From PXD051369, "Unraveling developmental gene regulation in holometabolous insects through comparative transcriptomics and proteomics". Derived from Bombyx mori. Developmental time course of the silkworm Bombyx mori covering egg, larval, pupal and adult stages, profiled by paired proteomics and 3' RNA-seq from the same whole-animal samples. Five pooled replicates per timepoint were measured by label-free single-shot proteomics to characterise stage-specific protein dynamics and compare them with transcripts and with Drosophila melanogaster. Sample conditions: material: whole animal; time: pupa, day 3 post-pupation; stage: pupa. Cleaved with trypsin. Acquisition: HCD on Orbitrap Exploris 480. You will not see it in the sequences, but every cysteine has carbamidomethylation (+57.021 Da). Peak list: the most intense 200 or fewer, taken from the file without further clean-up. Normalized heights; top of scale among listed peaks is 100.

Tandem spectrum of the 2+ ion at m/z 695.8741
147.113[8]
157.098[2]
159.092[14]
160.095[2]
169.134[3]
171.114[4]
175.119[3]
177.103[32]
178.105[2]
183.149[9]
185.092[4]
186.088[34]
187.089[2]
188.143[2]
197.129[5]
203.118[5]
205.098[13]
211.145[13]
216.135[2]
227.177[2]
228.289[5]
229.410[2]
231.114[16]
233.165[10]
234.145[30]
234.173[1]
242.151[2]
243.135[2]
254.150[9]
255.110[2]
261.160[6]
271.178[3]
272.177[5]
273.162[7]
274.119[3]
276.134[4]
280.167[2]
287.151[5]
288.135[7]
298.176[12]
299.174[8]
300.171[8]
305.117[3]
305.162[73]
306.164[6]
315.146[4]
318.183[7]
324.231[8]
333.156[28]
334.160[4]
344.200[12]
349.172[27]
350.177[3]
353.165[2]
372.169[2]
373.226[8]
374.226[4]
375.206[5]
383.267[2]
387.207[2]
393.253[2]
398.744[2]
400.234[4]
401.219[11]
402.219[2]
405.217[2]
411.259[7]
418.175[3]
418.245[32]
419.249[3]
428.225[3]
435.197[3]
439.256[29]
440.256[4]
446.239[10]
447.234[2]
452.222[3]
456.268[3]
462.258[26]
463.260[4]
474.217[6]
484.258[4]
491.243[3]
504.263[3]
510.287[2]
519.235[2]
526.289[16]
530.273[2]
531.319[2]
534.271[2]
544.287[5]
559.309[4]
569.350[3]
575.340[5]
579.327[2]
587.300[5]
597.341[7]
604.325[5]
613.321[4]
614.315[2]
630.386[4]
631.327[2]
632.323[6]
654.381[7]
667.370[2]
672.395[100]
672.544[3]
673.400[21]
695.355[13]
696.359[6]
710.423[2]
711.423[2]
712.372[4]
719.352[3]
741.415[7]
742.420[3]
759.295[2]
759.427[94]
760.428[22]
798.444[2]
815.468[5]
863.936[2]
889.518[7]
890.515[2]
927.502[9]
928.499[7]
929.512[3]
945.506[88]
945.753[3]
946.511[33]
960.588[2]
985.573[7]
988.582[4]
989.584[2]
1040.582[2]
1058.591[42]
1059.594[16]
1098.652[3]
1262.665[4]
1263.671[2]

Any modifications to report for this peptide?
Nope.

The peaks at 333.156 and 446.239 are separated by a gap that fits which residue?
The distance between the peaks is 113.083, which fits the residue mass of leucine or isoleucine (L/I), 113.084.

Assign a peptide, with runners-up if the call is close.
GAGFLWSPLLDSK
Est. probability: 99%
Alternative assignments: none found

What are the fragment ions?
| m/z | ion |
|---|---|
| 147.113 | y(1)+ |
| 157.098 | int SP-CO |
| 159.092 | immonium W |
| 160.095 | immonium W isotope |
| 177.103 | int GF-CO |
| 178.105 | int GF-CO isotope |
| 183.149 | int PL-CO |
| 185.092 | int SP |
| 186.088 | b(3)+ |
| 205.098 | int GF |
| 211.145 | int PL |
| 216.135 | y(2)-H2O+ |
| 227.177 | int LL |
| 233.165 | int FL-CO |
| 234.145 | y(2)+ |
| 261.160 | int FL |
| 272.177 | int LW-CO |
| 274.119 | int WS |
| 276.134 | int AGF |
| 280.167 | int SPL-H2O |
| 298.176 | int SPL |
| 300.171 | int LW |
| 305.162 | a(4)+ |
| 306.164 | a(4)+ isotope |
| 315.146 | b(4)-H2O+ |
| 318.183 | int GFL |
| 324.231 | int PLL |
| 333.156 | b(4)+ |
| 334.160 | b(4)+ isotope |
| 349.172 | y(3)+ |
| 350.177 | y(3)+ isotope |
| 411.259 | int SPLL |
| 418.245 | a(5)+ |
| 419.249 | a(5)+ isotope |
| 428.225 | b(5)-H2O+ |
| 439.256 | int PLLD |
| 440.256 | int PLLD isotope |
| 446.239 | b(5)+ |
| 462.258 | y(4)+ |
| 463.260 | y(4)+ isotope |
| 484.258 | int LWSP |
| 504.263 | int GFLW |
| 526.289 | int PLLDS |
| 534.271 | int FLWS |
| 575.340 | y(5)+ |
| 604.325 | a(6)+ |
| 614.315 | b(6)-H2O+ |
| 632.323 | b(6)+ |
| 654.381 | y(6)-H2O+ |
| 672.395 | y(6)+ |
| 673.400 | y(6)+ isotope |
| 719.352 | b(7)+ |
| 741.415 | y(7)-H2O+ |
| 742.420 | y(7)-H2O+ isotope |
| 759.427 | y(7)+ |
| 760.428 | y(7)+ isotope |
| 927.502 | y(8)-H2O+ |
| 928.499 | y(8)-H2O+ isotope |
| 945.506 | y(8)+ |
| 946.511 | y(8)+ isotope |
| 1040.582 | y(9)-H2O+ |
| 1058.591 | y(9)+ |
| 1059.594 | y(9)+ isotope |

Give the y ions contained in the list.
y1, y2, y3, y4, y5, y6, y7, y8 and y9.

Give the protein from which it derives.
Sulfatase N-terminal domain-containing protein (A0A8R2LZL2), residues 322 to 334.

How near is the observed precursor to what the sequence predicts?
Expected m/z 695.8719; deviation +3.2 ppm.

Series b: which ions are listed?
b3, b4, b5, b6 and b7.